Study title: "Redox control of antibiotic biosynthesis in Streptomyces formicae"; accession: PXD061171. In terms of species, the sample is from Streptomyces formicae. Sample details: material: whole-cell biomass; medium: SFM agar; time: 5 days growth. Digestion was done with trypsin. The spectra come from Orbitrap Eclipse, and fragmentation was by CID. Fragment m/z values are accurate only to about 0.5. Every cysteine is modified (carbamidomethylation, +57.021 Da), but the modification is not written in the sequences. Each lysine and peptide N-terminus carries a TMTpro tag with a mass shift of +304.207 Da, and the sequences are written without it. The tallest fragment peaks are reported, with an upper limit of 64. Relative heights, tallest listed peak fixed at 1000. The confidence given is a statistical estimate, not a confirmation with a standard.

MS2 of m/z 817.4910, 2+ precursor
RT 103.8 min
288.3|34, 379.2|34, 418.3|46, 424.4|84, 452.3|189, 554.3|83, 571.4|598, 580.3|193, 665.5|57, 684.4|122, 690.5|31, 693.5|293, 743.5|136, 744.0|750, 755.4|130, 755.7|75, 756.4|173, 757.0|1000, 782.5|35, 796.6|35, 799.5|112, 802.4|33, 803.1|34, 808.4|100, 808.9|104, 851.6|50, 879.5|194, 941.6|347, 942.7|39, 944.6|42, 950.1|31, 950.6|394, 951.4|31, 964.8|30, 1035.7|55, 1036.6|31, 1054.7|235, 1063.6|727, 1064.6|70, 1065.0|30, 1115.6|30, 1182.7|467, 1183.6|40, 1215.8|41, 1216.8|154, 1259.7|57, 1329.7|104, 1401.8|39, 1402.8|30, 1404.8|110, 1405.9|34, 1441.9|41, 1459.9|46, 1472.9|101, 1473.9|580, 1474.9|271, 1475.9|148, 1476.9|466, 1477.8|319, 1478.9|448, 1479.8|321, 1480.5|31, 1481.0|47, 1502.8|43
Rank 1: FQLWAIPVSLR
Confidence in the match: 99%
Other contenders: none close
Molecular formula: C73[13C]7H125N17[15N]2O17
Calculated monoisotopic mass: 1632.9676 Da
Mass error: -0.1 ppm
Bond coverage: 9 of 10
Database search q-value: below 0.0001
Taxon: Streptomyces formicae
Neutral mass: 1632.967 Da
Residues whose order the peaks leave open: P7-V8
Fragment assignments:
b6 1063.6
y5 571.4
y10 1182.7
b5 950.6
y8 941.6
b3 693.5
y9 1054.7
b4 879.5
b2 580.3
b1 452.3
y7 755.4
y6 684.4
b9-NH3 1329.7
precursor-H2O 2+ 808.4
a1 424.4
y5-NH3 554.3
b6 iso1 1064.6
a3 665.5
b8 1259.7
a6 1035.7
a4 851.6
b10 1459.9
b10-H2O 1441.9
y10 iso1 1183.6
y8 iso1 942.7
y2 288.3
b5 iso1 951.4